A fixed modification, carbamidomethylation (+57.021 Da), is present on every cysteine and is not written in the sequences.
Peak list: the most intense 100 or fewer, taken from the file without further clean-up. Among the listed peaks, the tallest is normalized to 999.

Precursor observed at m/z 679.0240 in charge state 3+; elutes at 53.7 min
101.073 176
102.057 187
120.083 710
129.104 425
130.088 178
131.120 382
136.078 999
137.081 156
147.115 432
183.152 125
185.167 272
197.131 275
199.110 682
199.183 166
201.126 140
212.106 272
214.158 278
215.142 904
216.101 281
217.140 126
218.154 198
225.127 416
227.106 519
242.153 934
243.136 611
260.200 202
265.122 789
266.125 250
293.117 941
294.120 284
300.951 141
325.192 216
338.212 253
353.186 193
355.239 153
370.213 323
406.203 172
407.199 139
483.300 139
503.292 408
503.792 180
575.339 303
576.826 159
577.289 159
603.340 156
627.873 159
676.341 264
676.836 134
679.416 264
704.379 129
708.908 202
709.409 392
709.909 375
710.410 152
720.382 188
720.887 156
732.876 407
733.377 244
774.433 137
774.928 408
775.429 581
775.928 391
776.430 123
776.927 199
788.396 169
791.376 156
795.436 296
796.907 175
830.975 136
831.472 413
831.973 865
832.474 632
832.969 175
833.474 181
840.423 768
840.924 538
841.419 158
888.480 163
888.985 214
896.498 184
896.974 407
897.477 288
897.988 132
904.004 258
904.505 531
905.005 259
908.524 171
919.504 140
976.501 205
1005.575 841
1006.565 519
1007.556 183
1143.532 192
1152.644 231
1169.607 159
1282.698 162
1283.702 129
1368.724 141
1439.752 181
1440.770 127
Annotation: {"147.115": "y1", "218.154": "y2", "577.289": "y5", "676.341": "y6", "791.376": "y7", "976.501": "y9", "732.876": "y13++", "796.907": "y14++", "840.423": "y15++", "896.974": "y16++", "243.136": "b2", "129.104": "y1-H2O", "130.088": "y1-NH3", "201.126": "y2-NH3", "788.396": "y14-NH3++", "225.127": "b2-H2O", "338.212": "b3-H2O", "102.057": "a1", "215.142": "a2", "101.073": "Imm-Q", "120.083": "Imm-F", "733.377": "y13++ 13C", "840.924": "y15++ 13C", "841.419": "y15++ 13C2", "897.477": "y16++ 13C"}
Peptide call: ELISQLNNFGKDVMNNAK [0.99]
PTMs: none
Mass error: +14.6 ppm
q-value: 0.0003
Species: Carnobacterium divergens
Measured neutral mass: 2034.050 Da
Order not shown by the fragments: E1-L2, L6-F9, G10-K11, M14-N16

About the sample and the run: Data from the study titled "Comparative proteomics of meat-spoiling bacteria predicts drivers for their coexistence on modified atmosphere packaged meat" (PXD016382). Sample details: material: bacterial cells; medium: meat simulation medium; time: exponential growth phase. Cleavage enzyme: trypsin. MS/MS on Q Exactive HF-X, fragmentation by HCD.